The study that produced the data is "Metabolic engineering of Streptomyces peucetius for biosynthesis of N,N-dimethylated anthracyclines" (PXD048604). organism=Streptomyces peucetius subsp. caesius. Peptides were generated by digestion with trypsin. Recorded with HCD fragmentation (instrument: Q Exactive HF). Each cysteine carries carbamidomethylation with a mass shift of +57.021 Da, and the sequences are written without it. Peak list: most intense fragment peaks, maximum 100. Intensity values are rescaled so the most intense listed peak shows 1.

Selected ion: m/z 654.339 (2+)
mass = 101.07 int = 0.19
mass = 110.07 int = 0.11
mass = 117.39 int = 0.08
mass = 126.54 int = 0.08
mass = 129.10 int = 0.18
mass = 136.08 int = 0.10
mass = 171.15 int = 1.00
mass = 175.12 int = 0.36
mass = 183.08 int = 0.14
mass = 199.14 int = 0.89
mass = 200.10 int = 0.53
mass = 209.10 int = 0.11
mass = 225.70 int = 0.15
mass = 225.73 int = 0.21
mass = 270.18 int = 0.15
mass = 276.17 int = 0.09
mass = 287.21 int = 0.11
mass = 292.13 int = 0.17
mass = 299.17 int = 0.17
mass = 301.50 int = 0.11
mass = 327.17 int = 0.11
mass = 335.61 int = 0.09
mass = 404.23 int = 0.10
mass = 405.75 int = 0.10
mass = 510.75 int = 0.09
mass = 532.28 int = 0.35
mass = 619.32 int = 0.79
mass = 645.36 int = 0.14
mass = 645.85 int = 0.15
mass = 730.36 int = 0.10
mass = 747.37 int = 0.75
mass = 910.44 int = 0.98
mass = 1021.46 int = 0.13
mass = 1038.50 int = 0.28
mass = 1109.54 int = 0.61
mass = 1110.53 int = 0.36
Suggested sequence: VVAQYQSGAQTR
ID confidence: 99%
Competing matches: none in contention
Chemical formula: C55H90N18O19
Theoretical neutral mass: 1306.6630 Da
Source protein: Molybdopterin oxidoreductase family protein (OGH68_11240, A0ABY6I8A7)
Species: Streptomyces peucetius
Fragment assignments:
ion	m/z
Imm-Q	101.07
Imm-Y	136.08
a2	171.15
y1	175.12
b2	199.14
int(AQ)	200.10
b3	270.18
y2	276.17
int(QY)	292.13
int(VAQ)	299.17
y3	404.23
y9-18^2+	510.75
y5	532.28
y6	619.32
y7	747.37
y8	910.44
y9	1038.50
y10	1109.54